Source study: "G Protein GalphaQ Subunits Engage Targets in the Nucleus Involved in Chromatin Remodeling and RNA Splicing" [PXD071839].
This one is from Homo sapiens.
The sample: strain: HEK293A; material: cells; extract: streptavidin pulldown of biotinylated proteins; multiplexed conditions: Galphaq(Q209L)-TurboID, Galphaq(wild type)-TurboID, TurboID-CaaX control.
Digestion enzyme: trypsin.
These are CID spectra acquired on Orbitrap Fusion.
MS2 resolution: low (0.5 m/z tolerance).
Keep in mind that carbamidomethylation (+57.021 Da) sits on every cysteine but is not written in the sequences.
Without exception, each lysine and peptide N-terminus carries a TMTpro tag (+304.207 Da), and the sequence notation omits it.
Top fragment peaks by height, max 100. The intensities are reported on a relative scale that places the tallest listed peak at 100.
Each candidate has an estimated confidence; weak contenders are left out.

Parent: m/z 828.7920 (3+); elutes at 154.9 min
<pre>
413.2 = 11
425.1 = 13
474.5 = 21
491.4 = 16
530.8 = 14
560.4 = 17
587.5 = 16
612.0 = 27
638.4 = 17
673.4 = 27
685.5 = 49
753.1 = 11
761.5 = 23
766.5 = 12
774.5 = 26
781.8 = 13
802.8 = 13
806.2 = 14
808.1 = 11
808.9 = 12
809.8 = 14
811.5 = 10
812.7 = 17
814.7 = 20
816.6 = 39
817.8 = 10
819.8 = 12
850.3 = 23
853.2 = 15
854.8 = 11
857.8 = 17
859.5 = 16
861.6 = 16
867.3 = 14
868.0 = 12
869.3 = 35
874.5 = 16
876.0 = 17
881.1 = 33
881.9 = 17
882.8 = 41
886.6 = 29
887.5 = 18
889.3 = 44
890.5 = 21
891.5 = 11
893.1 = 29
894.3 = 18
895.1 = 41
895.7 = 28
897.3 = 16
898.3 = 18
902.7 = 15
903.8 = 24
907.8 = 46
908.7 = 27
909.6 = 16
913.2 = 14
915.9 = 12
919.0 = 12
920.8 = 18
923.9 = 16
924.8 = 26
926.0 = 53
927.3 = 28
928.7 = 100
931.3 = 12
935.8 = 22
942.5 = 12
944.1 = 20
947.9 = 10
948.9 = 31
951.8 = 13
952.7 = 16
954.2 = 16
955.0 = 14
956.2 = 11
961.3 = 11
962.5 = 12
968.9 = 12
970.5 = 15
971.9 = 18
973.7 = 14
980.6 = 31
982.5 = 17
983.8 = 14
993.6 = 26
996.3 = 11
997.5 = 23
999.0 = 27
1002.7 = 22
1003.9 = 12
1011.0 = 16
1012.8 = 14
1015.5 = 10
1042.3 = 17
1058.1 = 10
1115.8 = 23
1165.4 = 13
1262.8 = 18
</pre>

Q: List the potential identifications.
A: SVFQTINQFLDLTLFTHR (confidence 99%)

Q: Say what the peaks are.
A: b9++ = 685.5, b6 = 980.6, y5 = 673.4, y6 = 774.5, y16++ = 997.5, y9 = 1115.8, y8 = 1002.7, y10 = 1262.8, y4 = 560.4, b3 = 638.4, b2 = 491.4, y13++ = 809.8, b4 = 766.5, y12++ = 753.1, y3 = 413.2

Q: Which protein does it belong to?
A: Monocarboxylate transporter 1 (SLC16A1, P53985), residues 244 to 261.

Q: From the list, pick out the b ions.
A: b2, b3, b4, b6 and b9.

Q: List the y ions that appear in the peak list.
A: y3, y4, y5, y6, y8, y9, y10, y12, y13 and y16.